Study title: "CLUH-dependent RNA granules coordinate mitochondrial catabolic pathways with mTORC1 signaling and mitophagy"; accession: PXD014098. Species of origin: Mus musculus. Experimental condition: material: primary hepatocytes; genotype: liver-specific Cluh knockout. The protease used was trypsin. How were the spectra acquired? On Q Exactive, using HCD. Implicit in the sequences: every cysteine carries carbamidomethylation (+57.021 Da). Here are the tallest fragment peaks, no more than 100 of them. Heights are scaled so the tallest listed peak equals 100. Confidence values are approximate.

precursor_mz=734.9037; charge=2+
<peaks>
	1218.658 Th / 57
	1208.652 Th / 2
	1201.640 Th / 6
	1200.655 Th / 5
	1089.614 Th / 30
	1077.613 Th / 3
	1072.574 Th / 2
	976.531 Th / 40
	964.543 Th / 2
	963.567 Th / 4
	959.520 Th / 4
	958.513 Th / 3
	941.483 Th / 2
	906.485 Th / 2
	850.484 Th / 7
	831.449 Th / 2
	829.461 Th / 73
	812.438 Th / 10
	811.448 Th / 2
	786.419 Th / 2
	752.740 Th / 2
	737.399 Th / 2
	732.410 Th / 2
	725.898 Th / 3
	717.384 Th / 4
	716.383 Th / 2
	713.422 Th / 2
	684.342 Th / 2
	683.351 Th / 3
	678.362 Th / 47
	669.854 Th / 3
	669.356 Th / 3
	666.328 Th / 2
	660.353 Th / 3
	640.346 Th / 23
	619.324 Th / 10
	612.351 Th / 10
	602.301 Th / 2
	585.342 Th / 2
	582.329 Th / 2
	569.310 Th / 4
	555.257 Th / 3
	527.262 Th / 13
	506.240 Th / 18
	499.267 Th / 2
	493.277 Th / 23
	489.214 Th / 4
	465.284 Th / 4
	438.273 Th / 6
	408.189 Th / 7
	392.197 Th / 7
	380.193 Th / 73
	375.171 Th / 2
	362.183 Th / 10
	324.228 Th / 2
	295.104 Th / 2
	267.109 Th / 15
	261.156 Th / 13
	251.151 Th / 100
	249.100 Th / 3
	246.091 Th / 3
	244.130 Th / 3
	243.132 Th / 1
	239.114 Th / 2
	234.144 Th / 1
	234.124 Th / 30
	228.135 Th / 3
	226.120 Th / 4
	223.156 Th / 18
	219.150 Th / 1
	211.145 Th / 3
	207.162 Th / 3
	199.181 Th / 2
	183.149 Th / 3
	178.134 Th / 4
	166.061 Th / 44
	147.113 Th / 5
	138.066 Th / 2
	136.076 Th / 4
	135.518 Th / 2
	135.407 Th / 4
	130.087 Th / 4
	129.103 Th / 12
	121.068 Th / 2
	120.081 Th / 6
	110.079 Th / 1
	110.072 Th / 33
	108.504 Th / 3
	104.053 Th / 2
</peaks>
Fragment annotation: 147.113 y1 +K | 261.156 y2 +N | 392.197 y3 +M | 506.240 y4 +N | 619.324 y5 +L | 732.410 y6 +L | 829.461 y7 +P | 976.531 y8 +F | 1089.614 y9 +L | 1218.658 y10 +E | 678.362 y11^2+ +H | 251.151 b2 +IH | 380.193 b3 +E | 493.277 b4 +L | 640.346 b5 +F | 737.399 b6 +P | 850.484 b7 +L | 963.567 b8 +L | 1077.613 b9 +N | 1208.652 b10 +M | 129.103 y1-H2O | 130.087 y1-NH3 | 244.130 y2-NH3 | 375.171 y3-NH3 | 489.214 y4-NH3 | 602.301 y5-NH3 | 812.438 y7-NH3 | 1200.655 y10-H2O | 1201.640 y10-NH3 | 669.356 y11-H2O^2+ | 669.854 y11-NH3^2+ | 362.183 b3-H2O | 223.156 a2 | 465.284 a4 | 612.351 a5 | 725.898 parent-H2O^2+ | 183.149 internal-PL-CO | 211.145 internal-PL | 228.135 internal-LN | 239.114 internal-HE-CO | 243.132 internal-EL | 246.091 internal-NM | 249.100 internal-HE-H2O | 267.109 internal-HE | 324.228 internal-PLL | 438.273 internal-PLLN | 527.262 internal-HELF | 569.310 internal-PLLNM | 683.351 internal-PLLNMN | 104.053 imm(M) | 110.072 imm(H) | 120.081 imm(F)
ID: IHELFPLLNMNK, high
Elemental formula: C68H109N17O17S | Theoretical neutral mass: 1467.7908 Da | Matched intensity: 82% | Taxon: Mus musculus | Neutral mass: 1467.793 Da | Order taken from the database: none